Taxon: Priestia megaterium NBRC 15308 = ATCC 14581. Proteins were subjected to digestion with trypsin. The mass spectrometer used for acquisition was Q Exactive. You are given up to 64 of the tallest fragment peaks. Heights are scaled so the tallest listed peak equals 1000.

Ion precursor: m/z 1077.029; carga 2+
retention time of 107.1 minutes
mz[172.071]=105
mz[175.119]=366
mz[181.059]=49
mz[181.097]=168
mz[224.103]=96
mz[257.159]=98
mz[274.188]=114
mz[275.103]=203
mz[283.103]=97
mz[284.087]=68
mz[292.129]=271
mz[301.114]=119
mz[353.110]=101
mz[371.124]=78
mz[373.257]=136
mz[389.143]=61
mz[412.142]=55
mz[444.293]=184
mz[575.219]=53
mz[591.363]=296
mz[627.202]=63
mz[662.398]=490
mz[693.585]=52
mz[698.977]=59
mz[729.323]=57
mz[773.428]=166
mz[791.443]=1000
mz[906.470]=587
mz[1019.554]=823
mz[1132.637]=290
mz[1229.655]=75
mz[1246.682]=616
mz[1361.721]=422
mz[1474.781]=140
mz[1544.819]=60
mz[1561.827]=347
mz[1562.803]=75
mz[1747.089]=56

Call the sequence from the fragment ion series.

The precursor's neutral mass is 2152.043 Da, given m/z 1077.029 and charge 2+.

Starting from water plus a proton (19.018), the y series reads from the C-terminus:
y1 175.119: +156.101 = R
y2 274.188: +99.069 = V
y3 373.257: +99.069 = V
y4 444.293: +71.036 = A
y5 591.363: +147.070 = F
y6 662.398: +71.035 = A
y7 791.443: +129.045 = E
y8 906.470: +115.027 = D
y9 1019.554: +113.084 = L/I
y10 1132.637: +113.083 = L/I
y11 1246.682: +114.045 = N
y13 1474.781: +228.099 = a gap, perhaps D + L/I, or E + V, or M + P, or N + N
y14 1561.827: +87.046 = S
Remaining mass between the last y ion and MH+: 591.22 = residues not identified by this step

Reading, N- to C-terminus: [591.22]S[228.099]NLLDEAFAVVR (unresolved stretches are given as masses). Each L may be isoleucine.

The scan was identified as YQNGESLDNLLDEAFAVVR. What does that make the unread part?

YQNGE accounts for the 591.22 gap (calc. 591.229).
LD accounts for the 228.099 gap (calc. 228.111).
Calculated mass 2152.044 Da; observed 2152.043 Da.

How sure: 99%
Annotated peaks: 175.119 y(1)+, 274.188 y(2)+, 373.257 y(3)+, 444.293 y(4)+, 591.363 y(5)+, 662.398 y(6)+, 791.443 y(7)+, 906.470 y(8)+, 1019.554 y(9)+, 1132.637 y(10)+, 1246.682 y(11)+, 1474.781 y(13)+, 1561.827 y(14)+, 292.129 b(2)+, 257.159 y(2)-NH3+, 773.428 y(7)-H2O+, 1229.655 y(11)-NH3+, 275.103 b(2)-NH3+, 389.143 b(3)-NH3+, 172.071 NG internal, 283.103 NGE-H2O internal, 301.114 NGE internal